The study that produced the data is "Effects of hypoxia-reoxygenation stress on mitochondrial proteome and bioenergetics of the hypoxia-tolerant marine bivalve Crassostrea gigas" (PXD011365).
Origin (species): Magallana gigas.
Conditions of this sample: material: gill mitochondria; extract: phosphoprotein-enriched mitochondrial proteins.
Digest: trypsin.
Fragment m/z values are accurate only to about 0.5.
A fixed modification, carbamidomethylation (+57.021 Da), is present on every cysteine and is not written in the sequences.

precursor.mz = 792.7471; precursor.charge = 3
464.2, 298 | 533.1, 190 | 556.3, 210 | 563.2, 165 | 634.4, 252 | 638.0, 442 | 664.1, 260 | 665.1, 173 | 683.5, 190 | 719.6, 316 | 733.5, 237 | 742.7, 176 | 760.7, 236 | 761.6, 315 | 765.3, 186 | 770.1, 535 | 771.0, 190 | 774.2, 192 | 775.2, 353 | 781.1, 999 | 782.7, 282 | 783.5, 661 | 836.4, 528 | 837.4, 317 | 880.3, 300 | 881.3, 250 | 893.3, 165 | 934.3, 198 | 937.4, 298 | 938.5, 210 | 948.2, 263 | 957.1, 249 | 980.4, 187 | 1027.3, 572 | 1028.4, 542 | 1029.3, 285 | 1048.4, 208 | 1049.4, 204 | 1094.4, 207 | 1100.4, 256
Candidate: VKGQVIGIDLGTTNSCVAVMEGK - 0.90
PTMs: only the fixed ones
Bonds covered: 7 of 22
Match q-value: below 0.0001
Marked peaks: 464.2 y4; 563.2 y5; 634.4 y6; 733.5 y7; 742.7 b15(2+); 893.3 y8; 948.2 b19-H2O(2+); 957.1 b19(2+); 980.4 y9; 1094.4 y10